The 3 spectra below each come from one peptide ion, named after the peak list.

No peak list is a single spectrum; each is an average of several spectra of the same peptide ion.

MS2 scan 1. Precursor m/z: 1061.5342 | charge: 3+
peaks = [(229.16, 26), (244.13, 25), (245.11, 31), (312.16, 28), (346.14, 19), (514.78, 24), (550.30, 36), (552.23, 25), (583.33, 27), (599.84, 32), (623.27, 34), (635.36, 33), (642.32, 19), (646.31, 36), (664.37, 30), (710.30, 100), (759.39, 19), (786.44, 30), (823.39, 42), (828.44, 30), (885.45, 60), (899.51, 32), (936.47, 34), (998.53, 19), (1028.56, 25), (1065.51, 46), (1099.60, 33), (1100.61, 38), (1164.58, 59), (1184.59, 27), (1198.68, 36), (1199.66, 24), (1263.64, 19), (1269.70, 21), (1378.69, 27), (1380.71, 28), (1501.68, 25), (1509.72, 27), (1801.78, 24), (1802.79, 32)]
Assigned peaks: 552.23 -> y4 | 623.27 -> y5 | 710.30 -> y6 | 823.39 -> y7 | 936.47 -> y8 | 1065.51 -> y9 | 1164.58 -> y10 | 1263.64 -> y11 | 1378.69 -> y12 | 1509.72 -> y13 | 786.44 -> b7 | 899.51 -> b8 | 1028.56 -> b9 | 514.78 -> b9++ | 1099.60 -> b10 | 550.30 -> b10++ | 1198.68 -> b11 | 599.84 -> b11++ | 1269.70 -> b12 | 635.36 -> b12++ | 646.31 -> y6-CH4SO | 759.39 -> y7-CH4SO | 1199.66 -> y11-CH4SO | 828.44 -> b16-H2O++ | 1380.71 -> b26-H2O++ | 244.13 -> int(KD) | 346.14 -> int(VMD) | 1100.61 -> b10 13C
Candidates, best first: {"SITKDQIIEAVAAM[Oxidation]SVMDVVELISAM[Oxidation]EEK": 0.90, "SITKDQIIEAVAAMSVM[Oxidation]DVVELISAM[Oxidation]EEK": 0.05}
Intensity explained: 73% | Order taken from the database: S1-I7, A13-V16, M26-K29

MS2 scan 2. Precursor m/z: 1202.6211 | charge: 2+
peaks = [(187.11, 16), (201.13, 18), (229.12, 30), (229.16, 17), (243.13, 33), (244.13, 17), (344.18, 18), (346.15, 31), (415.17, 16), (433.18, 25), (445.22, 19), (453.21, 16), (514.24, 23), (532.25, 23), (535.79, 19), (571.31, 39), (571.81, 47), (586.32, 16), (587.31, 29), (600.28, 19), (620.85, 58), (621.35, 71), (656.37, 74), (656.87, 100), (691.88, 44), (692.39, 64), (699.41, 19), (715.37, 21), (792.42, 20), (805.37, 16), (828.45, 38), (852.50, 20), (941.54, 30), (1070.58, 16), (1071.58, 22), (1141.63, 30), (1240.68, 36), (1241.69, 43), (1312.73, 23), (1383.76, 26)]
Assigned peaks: 243.13 -> b2 | 344.18 -> b3 | 587.31 -> b5 | 715.37 -> b6 | 828.45 -> b7 | 941.54 -> b8 | 1070.58 -> b9 | 1141.63 -> b10 | 1240.68 -> b11 | 620.85 -> b11++ | 656.37 -> b12++ | 691.88 -> b13++ | 792.42 -> b15-NH3++ | 346.15 -> int(VMD) | 433.18 -> int(SVMD) | 445.22 -> int(VMDV) | 621.35 -> b11++ 13C | 656.87 -> b12++ 13C | 692.39 -> b13++ 13C | 1241.69 -> b11 13C
Candidates, best first: {"[Acetyl]-SITKDQIIEAVAAMSVMDVVEL": 0.99}
Intensity explained: 64% | Order taken from the database: S1-I2, K4-D5, M14-L22

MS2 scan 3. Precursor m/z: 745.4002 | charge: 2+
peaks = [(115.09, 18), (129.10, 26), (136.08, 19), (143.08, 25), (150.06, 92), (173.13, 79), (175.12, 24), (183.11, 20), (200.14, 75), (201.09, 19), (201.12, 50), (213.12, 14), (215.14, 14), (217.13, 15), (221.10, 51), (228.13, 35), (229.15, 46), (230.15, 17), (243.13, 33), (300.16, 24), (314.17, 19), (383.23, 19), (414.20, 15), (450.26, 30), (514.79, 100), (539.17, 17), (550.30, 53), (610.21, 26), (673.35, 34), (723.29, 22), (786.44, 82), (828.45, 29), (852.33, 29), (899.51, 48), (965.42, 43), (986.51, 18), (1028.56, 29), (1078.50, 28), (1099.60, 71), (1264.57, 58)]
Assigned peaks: 150.06 -> y1 | 221.10 -> y2 | 201.12 -> b2 | 673.35 -> b6 | 786.44 -> b7 | 450.26 -> b8++ | 1028.56 -> b9 | 514.79 -> b9++ | 1099.60 -> b10 | 550.30 -> b10++ | 183.11 -> b2-H2O | 173.13 -> a2 | 115.09 -> int(AA-CO) | 143.08 -> int(AA) | 201.09 -> int(EA) | 215.14 -> int(IT) | 230.15 -> int(TK) | 243.13 -> int(IE) | 300.16 -> int(EAV) | 314.17 -> int(IEA)
Candidates, best first: {"SITKDQIIEAVAAM": 0.99}
Intensity explained: 59% | Order taken from the database: S1-I2, T3-Q6, V11-A12

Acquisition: Sample origin: Escherichia coli. Fragmentation by HCD.